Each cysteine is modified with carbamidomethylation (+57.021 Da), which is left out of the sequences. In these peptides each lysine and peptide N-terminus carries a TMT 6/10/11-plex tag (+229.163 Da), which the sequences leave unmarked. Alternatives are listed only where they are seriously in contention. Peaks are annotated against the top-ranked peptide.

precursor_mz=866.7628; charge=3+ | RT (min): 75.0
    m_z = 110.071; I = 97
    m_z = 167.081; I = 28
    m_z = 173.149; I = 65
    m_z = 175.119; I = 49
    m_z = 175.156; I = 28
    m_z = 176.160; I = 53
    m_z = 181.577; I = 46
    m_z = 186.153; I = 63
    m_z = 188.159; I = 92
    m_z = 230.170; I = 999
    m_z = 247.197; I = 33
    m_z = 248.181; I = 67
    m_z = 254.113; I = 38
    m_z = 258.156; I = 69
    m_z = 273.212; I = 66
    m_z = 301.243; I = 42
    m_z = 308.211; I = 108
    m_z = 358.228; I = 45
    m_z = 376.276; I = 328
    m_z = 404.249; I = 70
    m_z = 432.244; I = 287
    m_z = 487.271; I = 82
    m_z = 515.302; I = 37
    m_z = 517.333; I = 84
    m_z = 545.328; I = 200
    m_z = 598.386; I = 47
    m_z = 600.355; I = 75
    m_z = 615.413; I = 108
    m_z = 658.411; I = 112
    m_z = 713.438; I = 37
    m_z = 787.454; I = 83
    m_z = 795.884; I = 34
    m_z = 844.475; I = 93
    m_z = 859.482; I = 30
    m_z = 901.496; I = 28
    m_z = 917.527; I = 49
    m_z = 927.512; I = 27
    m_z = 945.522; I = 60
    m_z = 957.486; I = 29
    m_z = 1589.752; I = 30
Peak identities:
* 376.276 = y1+ +K
* 432.244 = b1+ +W(+15.99)
* 545.328 = b2+ +L
* 658.411 = b3+ +L
* 787.454 = b4+ +E
* 844.475 = b5+ +G
* 945.522 = b6+ +T
* 615.413 = y3-CH4SO+
* 859.482 = y5-CH4SO+
* 1589.752 = y13-CH4SO+
* 927.512 = b6-H2O+
* 404.249 = a1+
* 517.333 = a2+
* 917.527 = a6+
* 230.170 = whole tag
Best hit: W(+15.99)LLEGTPSSASEGDEDM(+15.99)RK
Match probability: 40%

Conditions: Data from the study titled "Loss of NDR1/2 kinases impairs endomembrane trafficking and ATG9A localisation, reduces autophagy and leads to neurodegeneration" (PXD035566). The origin of the sample is Mus musculus. Recorded for this sample: strain: C57BL/6J background; material: hippocampus; time: postnatal day 20; extract: total proteome (phospho-enrichment flow-through), high-pH reversed-phase fraction; tmt mix: 5 control and 5 Ndr1/2 double knockout hippocampi; fraction: high-pH fraction 4. The enzyme used for digestion was trypsin. MS/MS on Orbitrap Eclipse, fragmentation by HCD.